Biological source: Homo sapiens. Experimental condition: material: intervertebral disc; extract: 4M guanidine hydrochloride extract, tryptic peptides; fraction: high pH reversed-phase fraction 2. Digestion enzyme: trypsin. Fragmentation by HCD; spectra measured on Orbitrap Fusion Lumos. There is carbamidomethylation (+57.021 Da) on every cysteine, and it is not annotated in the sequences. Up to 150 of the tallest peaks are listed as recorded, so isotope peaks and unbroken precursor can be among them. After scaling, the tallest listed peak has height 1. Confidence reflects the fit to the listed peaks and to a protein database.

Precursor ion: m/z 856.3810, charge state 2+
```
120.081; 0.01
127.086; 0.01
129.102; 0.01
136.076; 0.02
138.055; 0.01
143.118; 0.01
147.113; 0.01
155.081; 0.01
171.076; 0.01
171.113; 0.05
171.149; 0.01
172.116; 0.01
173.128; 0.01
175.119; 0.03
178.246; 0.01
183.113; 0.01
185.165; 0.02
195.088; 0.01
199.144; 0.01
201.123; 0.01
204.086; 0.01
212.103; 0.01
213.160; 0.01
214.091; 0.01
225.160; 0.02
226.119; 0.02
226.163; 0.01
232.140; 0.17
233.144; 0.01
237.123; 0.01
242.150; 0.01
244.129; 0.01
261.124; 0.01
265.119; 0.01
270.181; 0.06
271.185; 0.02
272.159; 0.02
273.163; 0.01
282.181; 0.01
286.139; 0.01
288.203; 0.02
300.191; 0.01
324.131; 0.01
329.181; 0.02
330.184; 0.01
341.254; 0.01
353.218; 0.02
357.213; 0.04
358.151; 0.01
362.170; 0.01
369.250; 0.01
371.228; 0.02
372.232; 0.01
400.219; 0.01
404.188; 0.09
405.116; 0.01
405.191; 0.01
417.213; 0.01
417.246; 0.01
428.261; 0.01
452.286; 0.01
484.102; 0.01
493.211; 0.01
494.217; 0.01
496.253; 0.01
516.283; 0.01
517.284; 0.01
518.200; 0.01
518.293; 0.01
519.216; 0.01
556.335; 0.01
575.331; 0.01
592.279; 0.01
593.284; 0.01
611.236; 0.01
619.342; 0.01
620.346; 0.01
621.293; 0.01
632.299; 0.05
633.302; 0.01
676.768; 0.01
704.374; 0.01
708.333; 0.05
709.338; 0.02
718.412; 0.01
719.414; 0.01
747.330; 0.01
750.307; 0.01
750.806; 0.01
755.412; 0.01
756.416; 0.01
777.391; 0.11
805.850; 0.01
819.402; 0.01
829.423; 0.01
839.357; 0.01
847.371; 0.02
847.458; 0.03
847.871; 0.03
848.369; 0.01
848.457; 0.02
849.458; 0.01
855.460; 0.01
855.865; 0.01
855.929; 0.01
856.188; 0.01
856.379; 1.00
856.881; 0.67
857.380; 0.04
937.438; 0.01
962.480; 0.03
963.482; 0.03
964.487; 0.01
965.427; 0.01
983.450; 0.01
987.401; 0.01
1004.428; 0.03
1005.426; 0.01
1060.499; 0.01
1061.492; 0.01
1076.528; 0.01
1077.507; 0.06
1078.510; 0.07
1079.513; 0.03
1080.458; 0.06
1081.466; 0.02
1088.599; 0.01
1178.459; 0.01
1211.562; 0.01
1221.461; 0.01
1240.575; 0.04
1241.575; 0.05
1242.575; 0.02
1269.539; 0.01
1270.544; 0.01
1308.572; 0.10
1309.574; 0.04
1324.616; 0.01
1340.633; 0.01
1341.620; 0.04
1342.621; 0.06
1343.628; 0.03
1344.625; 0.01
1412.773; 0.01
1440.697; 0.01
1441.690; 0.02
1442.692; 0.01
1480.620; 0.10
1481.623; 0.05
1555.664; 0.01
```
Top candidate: LVFNPDQEDLDGDGR with a sodium ion in place of a proton (+21.982 Da); the site is not settled (90%)
From protein: Thrombospondin-2 (THBS2, P35442) | Location: 914-928 | Neutral mass: 1710.747 Da
Fragment ions: 120.081 is Imm-F, 175.119 is y1, 185.165 is a2, 212.103 is NP internal, 213.160 is b2, 232.140 is y2, 233.144 is y2 13C, 286.139 is LDG internal, 404.188 is y4, 405.191 is y4 13C, 519.216 is y5, 611.236 is y11-NH3++, 632.299 is y6, 633.302 is y6 13C, 676.768 is y12++, 708.333 is b6, 709.338 is b6 13C, 747.330 is y7, 750.307 is y13++, 750.806 is y13++ 13C, 847.371 is p-H2O++, 847.871 is p-NH3++, 848.369 is p-NH3++ 13C, 856.379 is p++, 856.881 is p++ 13C, 857.380 is p++ 13C2, 937.438 is a8, 965.427 is b8, 987.401 is y9-NH3, 1004.428 is y9, 1005.426 is y9 13C, 1080.458 is b9, 1081.466 is b9 13C, 1221.461 is y11-NH3, 1308.572 is b11, 1309.574 is b11 13C, 1480.620 is b13, 1481.623 is b13 13C